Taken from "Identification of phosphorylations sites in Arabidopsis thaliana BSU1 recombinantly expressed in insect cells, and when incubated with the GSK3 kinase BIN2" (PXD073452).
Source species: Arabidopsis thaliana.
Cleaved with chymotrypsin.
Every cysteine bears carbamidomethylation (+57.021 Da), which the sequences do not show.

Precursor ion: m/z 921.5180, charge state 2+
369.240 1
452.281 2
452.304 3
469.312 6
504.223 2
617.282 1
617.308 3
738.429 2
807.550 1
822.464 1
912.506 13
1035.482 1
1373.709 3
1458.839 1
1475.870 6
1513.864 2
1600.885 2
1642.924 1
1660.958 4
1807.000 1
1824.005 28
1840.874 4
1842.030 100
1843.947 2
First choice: QLKVPIKVFGDIHGQY
Confidence: 90%
Could also be: none in contention
Bonds covered: 7 of 15 | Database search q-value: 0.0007
Peak identities:
452.281 → b4-NH3
469.312 → b4
504.223 → y4
617.308 → y5
738.429 → b13++
807.550 → b7
822.464 → b15-NH3++
912.506 → p-H2O++
1035.482 → y9
1373.709 → y12
1458.839 → b13-NH3
1475.870 → b13
1600.885 → y14
1642.924 → b15-H2O
1660.958 → b15
1842.030 → p